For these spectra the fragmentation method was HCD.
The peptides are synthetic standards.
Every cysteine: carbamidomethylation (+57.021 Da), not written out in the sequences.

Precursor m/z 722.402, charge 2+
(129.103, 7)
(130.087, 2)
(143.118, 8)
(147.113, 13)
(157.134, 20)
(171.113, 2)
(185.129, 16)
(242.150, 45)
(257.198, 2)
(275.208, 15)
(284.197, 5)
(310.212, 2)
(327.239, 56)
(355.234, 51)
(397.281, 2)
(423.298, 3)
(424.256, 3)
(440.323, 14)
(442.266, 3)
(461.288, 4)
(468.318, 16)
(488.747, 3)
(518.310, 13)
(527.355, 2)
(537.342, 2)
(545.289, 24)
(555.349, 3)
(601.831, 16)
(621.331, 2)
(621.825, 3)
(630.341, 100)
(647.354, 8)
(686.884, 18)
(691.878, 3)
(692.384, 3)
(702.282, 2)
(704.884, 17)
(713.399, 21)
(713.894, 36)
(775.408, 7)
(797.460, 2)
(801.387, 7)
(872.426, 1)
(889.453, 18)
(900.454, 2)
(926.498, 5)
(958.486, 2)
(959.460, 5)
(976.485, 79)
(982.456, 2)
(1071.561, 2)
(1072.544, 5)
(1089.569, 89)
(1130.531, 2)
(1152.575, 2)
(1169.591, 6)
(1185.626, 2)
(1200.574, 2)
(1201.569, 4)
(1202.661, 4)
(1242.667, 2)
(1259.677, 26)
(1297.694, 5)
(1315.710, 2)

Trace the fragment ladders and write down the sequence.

A precursor at m/z 722.402 with charge 2+ means a neutral mass of 1442.789 Da.

y ions, from the C-terminus, starting at water plus a proton (19.018):
y1 147.113: +128.095 = K
y2 275.208: +128.095 = K
y3 461.288: +186.080 = W
y4 518.310: +57.022 = G
y5 647.354: +129.044 = E
y6 775.408: +128.054 = Q
y7 889.453: +114.045 = N
y8 976.485: +87.032 = S
y9 1089.569: +113.084 = L/I
y10 1202.661: +113.092 = L/I
y11 1259.677: +57.016 = G
Whole peptide (MH+) minus the last y ion: 184.12 = a gap, perhaps A + L/I

b series, N-terminal residue first, counted from a proton (1.007):
b2 185.129: +184.122 = a gap, perhaps A + L/I
b3 242.150: +57.021 = G
b4 355.234: +113.084 = L/I
b5 468.318: +113.084 = L/I
b6 555.349: +87.031 = S
b8 797.460: +242.111 = a gap, perhaps E + L/I, or N + Q
b9 926.498: +129.038 = E
b11 1169.591: +243.093 = a gap, perhaps D + Q, or E + N, or G + W
b12 1297.694: +128.103 = K
Subtract the last b ion from the whole peptide (MH+, less water): 128.09 = K

Sequence with mass gaps: {184.122}GLLSNQEGWKK. I and L are not distinguished.

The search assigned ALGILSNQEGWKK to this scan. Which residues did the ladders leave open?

The gap of 184.122 is AL, calculated 184.121.
The peptide's calculated mass is 1442.788 Da.

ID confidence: 99%
Peak assignments: y1-H2O (129.103), y1-NH3 (130.087), LG-CO internal (143.118), y1 (147.113), a2 (157.134), LG internal (171.113), b2 (185.129), b3 (242.150), y2-H2O (257.198), y2 (275.208), LGI internal (284.197), a4 (327.239), b4 (355.234), LGIL internal (397.281), a5 (440.323), y3 (461.288), b5 (468.318), y8(2+) (488.747), y4 (518.310), a6 (527.355), b6-H2O (537.342), y9(2+) (545.289), b6 (555.349), y10(2+) (601.831), y11-H2O(2+) (621.331), y11-NH3(2+) (621.825), y11(2+) (630.341), y5 (647.354), y12(2+) (686.884), p-H2O(2+) (713.399), p-NH3(2+) (713.894), y6 (775.408), b8 (797.460), y7-NH3 (872.426), y7 (889.453), b9 (926.498), y8-NH3 (959.460), y8 (976.485), y9-H2O (1071.561), y9-NH3 (1072.544), y9 (1089.569), b11-NH3 (1152.575), b11 (1169.591), y10-NH3 (1185.626), y10 (1202.661), y11 (1259.677), b12 (1297.694)